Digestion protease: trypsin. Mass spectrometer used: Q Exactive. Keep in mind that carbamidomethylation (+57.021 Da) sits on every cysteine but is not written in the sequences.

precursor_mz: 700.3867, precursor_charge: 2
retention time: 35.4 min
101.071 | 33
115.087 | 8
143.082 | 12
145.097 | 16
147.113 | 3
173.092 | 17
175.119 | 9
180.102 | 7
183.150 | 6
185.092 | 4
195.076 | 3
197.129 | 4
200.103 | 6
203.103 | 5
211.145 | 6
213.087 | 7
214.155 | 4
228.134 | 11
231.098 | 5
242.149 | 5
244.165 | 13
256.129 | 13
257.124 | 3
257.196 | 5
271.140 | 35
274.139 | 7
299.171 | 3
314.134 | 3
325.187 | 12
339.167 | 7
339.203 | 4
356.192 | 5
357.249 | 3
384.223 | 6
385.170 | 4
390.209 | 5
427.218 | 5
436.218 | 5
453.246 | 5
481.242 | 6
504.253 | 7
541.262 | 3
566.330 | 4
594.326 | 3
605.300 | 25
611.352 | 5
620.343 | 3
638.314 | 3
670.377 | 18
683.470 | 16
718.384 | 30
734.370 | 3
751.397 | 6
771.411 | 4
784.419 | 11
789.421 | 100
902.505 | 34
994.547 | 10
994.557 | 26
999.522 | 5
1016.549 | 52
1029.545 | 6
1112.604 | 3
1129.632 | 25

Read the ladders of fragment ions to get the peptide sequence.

The precursor sits at m/z 700.3867 with charge 2+, so the neutral mass is 1398.759 Da.

y series, C-terminal end first, starting from the mass of water plus a proton (19.018):
y1 175.119: +156.101 = R
y ion 390.209: +215.090 = a gap, perhaps N + T, or Q + S
y ion 504.253: +114.044 = N
y ion 605.300: +101.047 = T
y ion 718.384: +113.084 = L/I
y ion 789.421: +71.037 = A
y ion 902.505: +113.084 = L/I
y ion 1016.549: +114.044 = N
y ion 1129.632: +113.083 = L/I
Between the last y ion and the whole peptide (MH+): 270.13 = a gap, perhaps N + R

Beginning at a proton (1.007), read the b ions from the N-terminus:
b2 143.082: +142.075 = a mass that would fit A + A
b3 271.140: +128.058 = Q
b4 384.223: +113.083 = L/I
b6 611.352: +227.129 = a gap, perhaps A + R, or L/I + N, or Q + V

Putting the steps together: {142.075}QLNLALTN{215.090}R. This is not a full sequence. L = Leu or Ile.

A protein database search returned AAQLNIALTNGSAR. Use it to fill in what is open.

142.075: AA, 142.074 by calculation
215.090: GSA, 215.091 by calculation
The whole peptide comes to 1398.758 Da, against 1398.759 measured.

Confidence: secure
Peak assignments: 101.07 = Imm-Q | 115.09 = a2+ | 143.08 = b2+ | 175.12 = y1+ | 200.10 = internal-AQ | 214.16 = internal-QL-CO | 228.13 = internal-LN | 242.15 = internal-QL | 271.14 = b3+ | 299.17 = internal-NIA | 356.19 = internal-QLN | 384.22 = b4+ | 390.21 = y4+ | 481.24 = b5-NH3+ | 504.25 = y5+ | 594.33 = b6-NH3+ | 605.30 = y6+ | 611.35 = b6+ | 620.34 = y12-H2O++ | 718.38 = y7+ | 771.41 = y8-H2O+ | 789.42 = y8+ | 902.51 = y9+ | 999.52 = y10-NH3+ | 1016.55 = y10+ | 1112.60 = y11-NH3+ | 1129.63 = y11+
Likely also present: TATEPLNPSELPK (2+), giving 147.11 = y1+ | 173.09 = b2+ | 244.17 = y2+ | 274.14 = b3+ | 357.25 = y3+ | 670.38 = y6+ | 784.42 = y7+ | 994.56 = y9+